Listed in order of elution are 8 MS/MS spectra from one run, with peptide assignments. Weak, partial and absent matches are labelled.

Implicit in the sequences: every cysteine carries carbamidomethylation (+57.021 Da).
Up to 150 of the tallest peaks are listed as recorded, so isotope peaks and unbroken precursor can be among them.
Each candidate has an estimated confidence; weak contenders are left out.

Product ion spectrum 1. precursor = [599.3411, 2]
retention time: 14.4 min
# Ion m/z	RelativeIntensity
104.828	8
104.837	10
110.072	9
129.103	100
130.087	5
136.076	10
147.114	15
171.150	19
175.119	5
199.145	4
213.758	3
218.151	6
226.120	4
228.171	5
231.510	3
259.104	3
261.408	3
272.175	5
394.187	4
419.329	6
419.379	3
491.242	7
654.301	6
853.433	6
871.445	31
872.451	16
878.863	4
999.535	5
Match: VVKPQAGHYAK
Match probability: 90%
Modified residues: none; Elemental formula: C55H88N16O14; Precursor mass error: +0.9 ppm; Measured neutral mass: 1196.668 Da; Order taken from the database: P4-Y9
Annotated peaks: 110.072 [immonium H], 129.103 [y1-18], 130.087 [y1-17], 136.076 [immonium Y], 147.114 [y1], 171.150 [a2], 199.145 [b2], 218.151 [y2], 394.187 [int(QAGH)], 491.242 [int(PQAGH)], 654.301 [int(PQAGHY)], 871.445 [y8], 872.451 [y8 M+1], 999.535 [y9]

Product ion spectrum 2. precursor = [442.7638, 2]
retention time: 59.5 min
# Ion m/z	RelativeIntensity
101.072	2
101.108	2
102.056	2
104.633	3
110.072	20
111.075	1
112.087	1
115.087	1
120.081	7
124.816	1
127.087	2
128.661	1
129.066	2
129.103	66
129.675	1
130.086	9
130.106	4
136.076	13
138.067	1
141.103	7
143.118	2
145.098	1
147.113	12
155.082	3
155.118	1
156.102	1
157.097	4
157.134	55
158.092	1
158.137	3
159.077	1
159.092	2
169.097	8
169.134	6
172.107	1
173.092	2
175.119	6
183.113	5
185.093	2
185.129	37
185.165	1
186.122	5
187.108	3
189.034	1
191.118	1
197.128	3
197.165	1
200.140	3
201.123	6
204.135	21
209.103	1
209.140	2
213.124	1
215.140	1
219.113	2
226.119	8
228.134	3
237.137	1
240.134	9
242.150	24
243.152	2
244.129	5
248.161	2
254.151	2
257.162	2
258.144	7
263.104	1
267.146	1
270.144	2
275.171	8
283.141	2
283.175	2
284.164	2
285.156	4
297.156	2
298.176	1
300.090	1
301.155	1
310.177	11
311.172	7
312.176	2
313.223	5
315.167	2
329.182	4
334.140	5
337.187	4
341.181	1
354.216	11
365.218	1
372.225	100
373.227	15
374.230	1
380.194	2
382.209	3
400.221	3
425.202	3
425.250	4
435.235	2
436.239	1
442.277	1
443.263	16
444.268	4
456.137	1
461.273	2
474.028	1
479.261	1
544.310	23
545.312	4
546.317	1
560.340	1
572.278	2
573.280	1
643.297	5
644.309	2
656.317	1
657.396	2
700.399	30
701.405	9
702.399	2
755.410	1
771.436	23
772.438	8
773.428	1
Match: unassigned
Measured neutral mass: 883.513 Da

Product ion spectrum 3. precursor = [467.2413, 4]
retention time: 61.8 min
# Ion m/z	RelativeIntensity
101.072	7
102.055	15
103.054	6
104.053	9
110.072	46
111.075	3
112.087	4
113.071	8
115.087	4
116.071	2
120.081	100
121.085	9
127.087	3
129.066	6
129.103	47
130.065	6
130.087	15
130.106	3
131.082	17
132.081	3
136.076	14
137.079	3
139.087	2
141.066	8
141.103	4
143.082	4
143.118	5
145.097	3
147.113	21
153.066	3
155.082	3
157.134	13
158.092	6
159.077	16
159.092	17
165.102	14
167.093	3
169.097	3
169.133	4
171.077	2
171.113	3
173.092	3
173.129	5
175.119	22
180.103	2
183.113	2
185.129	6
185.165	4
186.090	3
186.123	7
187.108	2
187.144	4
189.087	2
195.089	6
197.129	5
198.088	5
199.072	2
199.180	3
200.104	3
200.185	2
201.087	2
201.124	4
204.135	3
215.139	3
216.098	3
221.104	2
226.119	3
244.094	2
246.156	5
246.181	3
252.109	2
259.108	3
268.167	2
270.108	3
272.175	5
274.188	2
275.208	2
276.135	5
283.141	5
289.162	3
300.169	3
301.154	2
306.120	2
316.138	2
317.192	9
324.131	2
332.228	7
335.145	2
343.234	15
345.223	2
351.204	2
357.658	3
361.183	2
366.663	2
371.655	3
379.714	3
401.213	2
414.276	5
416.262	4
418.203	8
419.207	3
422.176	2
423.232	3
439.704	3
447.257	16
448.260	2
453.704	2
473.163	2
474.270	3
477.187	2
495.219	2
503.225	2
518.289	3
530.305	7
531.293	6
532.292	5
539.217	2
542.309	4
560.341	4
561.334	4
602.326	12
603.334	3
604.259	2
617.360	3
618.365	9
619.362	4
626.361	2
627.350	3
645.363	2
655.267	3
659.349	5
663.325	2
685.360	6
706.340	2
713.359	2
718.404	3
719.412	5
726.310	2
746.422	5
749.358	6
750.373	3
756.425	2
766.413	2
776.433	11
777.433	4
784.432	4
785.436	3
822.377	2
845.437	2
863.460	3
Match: no peptide assigned
Measured neutral mass: 1864.936 Da
Seems to contain ions of: M(ox)HMGVTAENVAAR/3 at m/z 468.22, with 175.119 [y1], 246.156 [y2], 317.192 [y3], 416.262 [y4], 473.163 [b4], 530.305 [y5], 659.349 [y6]

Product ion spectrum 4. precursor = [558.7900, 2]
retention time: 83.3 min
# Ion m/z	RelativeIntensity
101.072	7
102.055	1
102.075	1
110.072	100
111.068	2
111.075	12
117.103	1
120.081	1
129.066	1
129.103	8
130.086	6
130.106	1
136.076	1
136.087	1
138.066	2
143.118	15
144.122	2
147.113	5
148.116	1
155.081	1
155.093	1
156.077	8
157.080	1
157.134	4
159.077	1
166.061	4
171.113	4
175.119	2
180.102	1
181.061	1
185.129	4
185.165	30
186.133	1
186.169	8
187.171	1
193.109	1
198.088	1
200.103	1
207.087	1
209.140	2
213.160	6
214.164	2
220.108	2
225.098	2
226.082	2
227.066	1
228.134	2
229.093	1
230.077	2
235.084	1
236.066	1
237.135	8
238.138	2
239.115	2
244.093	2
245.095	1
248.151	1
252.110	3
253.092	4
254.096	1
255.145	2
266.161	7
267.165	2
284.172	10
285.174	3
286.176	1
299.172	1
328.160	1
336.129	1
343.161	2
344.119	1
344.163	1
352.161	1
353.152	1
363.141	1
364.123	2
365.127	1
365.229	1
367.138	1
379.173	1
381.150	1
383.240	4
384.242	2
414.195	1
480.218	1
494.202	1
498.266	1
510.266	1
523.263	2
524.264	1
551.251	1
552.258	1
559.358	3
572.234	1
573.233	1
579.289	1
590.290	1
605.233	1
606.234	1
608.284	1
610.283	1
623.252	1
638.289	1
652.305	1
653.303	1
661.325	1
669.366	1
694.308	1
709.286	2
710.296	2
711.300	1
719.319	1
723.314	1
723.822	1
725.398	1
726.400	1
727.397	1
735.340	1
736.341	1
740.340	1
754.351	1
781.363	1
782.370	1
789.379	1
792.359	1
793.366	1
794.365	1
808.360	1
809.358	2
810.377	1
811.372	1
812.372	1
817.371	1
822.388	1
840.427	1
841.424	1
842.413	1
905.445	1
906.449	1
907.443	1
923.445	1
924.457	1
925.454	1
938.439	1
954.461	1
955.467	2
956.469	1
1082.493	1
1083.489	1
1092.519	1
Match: no peptide assigned
Measured neutral mass: 1115.565 Da

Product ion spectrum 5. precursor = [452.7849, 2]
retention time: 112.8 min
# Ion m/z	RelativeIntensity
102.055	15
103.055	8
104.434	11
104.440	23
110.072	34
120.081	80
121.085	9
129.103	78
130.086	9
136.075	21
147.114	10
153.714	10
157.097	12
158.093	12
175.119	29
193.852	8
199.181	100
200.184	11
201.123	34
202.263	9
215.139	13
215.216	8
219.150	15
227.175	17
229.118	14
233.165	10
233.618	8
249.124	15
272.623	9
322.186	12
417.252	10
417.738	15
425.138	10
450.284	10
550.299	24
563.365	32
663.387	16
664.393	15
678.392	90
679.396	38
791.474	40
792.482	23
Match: ILDIFRK
Match probability: 90%
Modified residues: none; Elemental formula: C43H73N11O10; Precursor mass error: +1.2 ppm; Measured neutral mass: 903.555 Da; Order taken from the database: F5-R6
Annotated peaks: 120.081 [immonium F], 121.085 [immonium F M+1], 129.103 [y1-18], 130.086 [y1-17], 147.114 [y1], 199.181 [a2], 200.184 [a2 M+1], 201.123 [int(LD-28)], 227.175 [b2], 229.118 [int(LD)], 450.284 [y3], 563.365 [y4], 678.392 [y5], 679.396 [y5 M+1], 791.474 [y6], 792.482 [y6 M+1]

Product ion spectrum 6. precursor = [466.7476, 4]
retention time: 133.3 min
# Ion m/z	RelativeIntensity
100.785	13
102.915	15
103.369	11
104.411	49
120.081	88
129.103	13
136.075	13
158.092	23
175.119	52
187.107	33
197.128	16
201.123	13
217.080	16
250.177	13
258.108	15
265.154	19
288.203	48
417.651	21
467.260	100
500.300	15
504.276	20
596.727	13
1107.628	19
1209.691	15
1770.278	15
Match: not identified
Measured neutral mass: 1862.961 Da

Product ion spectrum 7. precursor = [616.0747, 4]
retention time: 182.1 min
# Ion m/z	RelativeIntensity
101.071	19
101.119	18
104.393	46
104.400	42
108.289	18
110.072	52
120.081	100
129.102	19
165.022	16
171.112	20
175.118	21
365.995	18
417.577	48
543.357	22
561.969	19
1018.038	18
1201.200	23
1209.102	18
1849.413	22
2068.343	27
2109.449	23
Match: not identified
Measured neutral mass: 2460.270 Da

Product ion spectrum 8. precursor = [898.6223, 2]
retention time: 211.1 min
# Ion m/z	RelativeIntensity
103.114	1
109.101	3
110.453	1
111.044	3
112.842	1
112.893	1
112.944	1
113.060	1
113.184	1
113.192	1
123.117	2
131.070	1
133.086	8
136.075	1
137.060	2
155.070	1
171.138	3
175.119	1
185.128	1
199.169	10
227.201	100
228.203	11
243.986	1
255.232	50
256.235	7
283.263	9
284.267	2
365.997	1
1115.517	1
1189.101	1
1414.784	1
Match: none found
Measured neutral mass: 1795.230 Da

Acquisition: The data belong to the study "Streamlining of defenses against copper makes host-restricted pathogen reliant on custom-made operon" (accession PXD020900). organism=Bordetella bronchiseptica. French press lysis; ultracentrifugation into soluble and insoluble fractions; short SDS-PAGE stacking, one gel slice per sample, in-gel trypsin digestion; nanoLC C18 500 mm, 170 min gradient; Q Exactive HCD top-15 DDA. Sample details: material: cells; medium: Stainer-Scholte medium. The protein sample was treated with trypsin for digestion. Recorded on Q Exactive.